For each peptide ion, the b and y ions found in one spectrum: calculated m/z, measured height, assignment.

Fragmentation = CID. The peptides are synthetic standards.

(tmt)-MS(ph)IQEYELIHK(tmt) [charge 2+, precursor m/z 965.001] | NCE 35
[361.211:20] (b1),
[376.276:58] (y1),
[513.335:100] (y2),
[516.308:1] (y6++),
[528.209:10] (b2),
[580.829:1] (y7++),
[626.419:34] (y3),
[641.293:6] (b3),
[644.859:1] (y8++),
[701.401:3] (y9++),
[739.503:54] (y4),
[769.352:17] (b4),
[777.367:37] (b10++),
[784.900:7] (y10++),
[868.545:31] (y5),
[898.394:32] (b5),
[1031.609:56] (y6),
[1061.458:17] (b6),
[1160.651:34] (y7),
[1190.500:25] (b7),
[1288.710:52] (y8),
[1303.584:25] (b8),
[1401.794:51] (y9),
[1416.668:46] (b9),
[1553.727:27] (b10),
[1568.792:4] (y10)

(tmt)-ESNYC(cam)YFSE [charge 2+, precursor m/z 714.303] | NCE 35
[235.092:37] (y2),
[359.213:3] (b1),
[382.161:31] (y3),
[446.245:2] (b2),
[545.224:24] (y4),
[560.288:11] (b3),
[705.255:87] (y5),
[723.351:26] (b4),
[868.318:10] (y6),
[883.382:48] (b5),
[982.361:2] (y7),
[1046.445:100] (b6),
[1193.513:98] (b7),
[1280.546:6] (b8)

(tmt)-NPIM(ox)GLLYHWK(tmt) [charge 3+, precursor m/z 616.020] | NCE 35
[344.213:8] (b1),
[350.211:39] (y3++),
[376.276:41] (y1),
[431.742:10] (y4++),
[488.284:8] (y5++),
[544.826:3] (y6++),
[554.350:9] (b3),
[562.355:100] (y2),
[573.337:6] (y7++),
[642.852:30] (b9++),
[646.855:1] (y8++),
[699.414:48] (y3),
[701.385:6] (b4),
[703.397:5] (y9++),
[735.892:16] (b10++),
[751.923:13] (y10++),
[758.407:23] (b5),
[862.477:20] (y4),
[871.491:18] (b6),
[975.561:5] (y5),
[984.575:20] (b7),
[1147.638:19] (b8)

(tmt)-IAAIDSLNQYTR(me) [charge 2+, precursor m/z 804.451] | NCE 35
[343.254:28] (b1),
[414.291:26] (b2),
[448.235:2] (y7++),
[453.246:2] (y3),
[485.328:39] (b3),
[505.749:1] (y8++),
[581.304:3] (y4),
[598.413:24] (b4),
[695.347:7] (y5),
[713.440:95] (b5),
[895.463:100] (y7),
[913.556:9] (b7),
[1010.490:31] (y8),
[1027.599:9] (b8),
[1123.574:20] (y9),
[1155.657:7] (b9),
[1194.611:24] (y10),
[1265.648:45] (y11),
[1318.720:5] (b10),
[1419.768:5] (b11)

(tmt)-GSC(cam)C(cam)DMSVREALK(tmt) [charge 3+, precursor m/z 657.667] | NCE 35
[374.224:1] (b2),
[376.276:9] (y1),
[423.274:1] (y5++),
[472.808:2] (y6++),
[489.360:6] (y2),
[516.324:2] (y7++),
[534.254:2] (b3),
[560.397:8] (y3),
[581.844:100] (y8++),
[639.358:4] (y9++),
[641.781:6] (b9++),
[689.440:8] (y4),
[694.285:2] (b4),
[706.302:3] (b10++),
[719.373:2] (y10++),
[741.820:3] (b11++),
[798.362:6] (b12++),
[799.389:5] (y11++),
[809.312:46] (b5),
[842.905:3] (y12++),
[940.352:3] (b6),
[1027.384:3] (b7),
[1126.453:2] (b8)

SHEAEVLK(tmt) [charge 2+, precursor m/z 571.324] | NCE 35
[225.098:35] (b2),
[277.614:2] (b5++),
[327.148:2] (b6++),
[354.141:24] (b3),
[359.239:10] (y4++),
[376.276:100] (y1),
[383.690:5] (b7++),
[394.758:4] (y5++),
[425.178:21] (b4),
[459.279:4] (y6++),
[489.360:67] (y2),
[527.808:24] (y7++),
[554.221:82] (b5),
[588.428:35] (y3),
[653.289:42] (b6),
[717.471:29] (y4),
[766.373:45] (b7),
[788.508:34] (y5),
[917.551:48] (y6)

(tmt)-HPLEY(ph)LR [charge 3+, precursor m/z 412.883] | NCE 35
[175.119:3] (y1),
[184.118:2] (b1++),
[232.645:2] (b2++),
[288.203:1] (y2),
[289.187:5] (b3++),
[353.708:4] (b4++),
[367.229:65] (b1),
[387.183:1] (y5++),
[435.710:100] (y6++),
[464.282:1] (b2),
[475.223:4] (b5++),
[531.233:8] (y3),
[577.366:1] (b3),
[660.275:34] (y4),
[773.359:6] (y5)

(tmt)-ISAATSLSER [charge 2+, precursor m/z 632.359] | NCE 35
[304.162:1] (y2),
[343.254:33] (b1),
[391.194:4] (y3),
[430.286:16] (b2),
[501.323:17] (b3),
[504.278:7] (y4),
[572.361:24] (b4),
[591.310:9] (y5),
[673.408:20] (b5),
[692.357:11] (y6),
[760.440:30] (b6),
[763.394:17] (y7),
[834.432:21] (y8),
[873.524:13] (b7),
[921.464:100] (y9),
[960.556:14] (b8),
[1089.599:29] (b9)

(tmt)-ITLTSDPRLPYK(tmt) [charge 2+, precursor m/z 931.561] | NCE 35
[343.254:2] (b1),
[444.302:2] (b2),
[501.819:7] (y6++),
[557.386:3] (b3),
[636.392:4] (y3),
[658.434:3] (b4),
[745.466:2] (b5),
[749.476:2] (y4),
[860.493:100] (b6),
[1002.630:97] (y6),
[1226.731:1] (b9),
[1305.736:1] (y9),
[1519.868:2] (y11)

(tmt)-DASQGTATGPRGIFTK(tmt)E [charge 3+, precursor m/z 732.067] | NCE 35
[345.197:19] (b1),
[377.221:1] (y4++),
[416.234:7] (b2),
[503.266:7] (b3),
[505.318:7] (y2),
[588.851:6] (y8++),
[606.366:15] (y3),
[617.361:7] (y9++),
[631.325:9] (b4),
[636.331:15] (b11++),
[664.841:4] (b12++),
[667.885:12] (y10++),
[688.346:7] (b5),
[703.404:7] (y11++),
[721.383:3] (b13++),
[753.434:25] (y4),
[753.927:10] (y12++),
[782.438:16] (y13++),
[789.394:10] (b6),
[794.918:3] (b14++),
[845.442:3] (b15++),
[846.468:9] (y14++),
[860.431:13] (b7),
[866.518:7] (y5),
[889.984:25] (y15++),
[923.540:24] (y6),
[925.502:81] (y16++),
[961.479:13] (b8),
[1018.500:100] (b9),
[1024.070:1] (b16++)

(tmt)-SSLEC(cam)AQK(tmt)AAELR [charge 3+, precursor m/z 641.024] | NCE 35
[288.203:21] (y2),
[317.202:2] (b1),
[404.234:2] (b2),
[488.283:1] (y4),
[517.318:4] (b3),
[522.822:1] (y7++),
[558.340:2] (y8++),
[559.320:3] (y5),
[646.361:5] (b4),
[681.876:14] (b8++),
[702.877:4] (y10++),
[717.395:13] (b9++),
[752.913:20] (b10++),
[759.419:4] (y11++),
[802.935:13] (y12++),
[806.392:2] (b5),
[817.435:100] (b11++),
[873.977:15] (b12++),
[877.429:2] (b6),
[916.578:1] (y6),
[1005.487:1] (b7)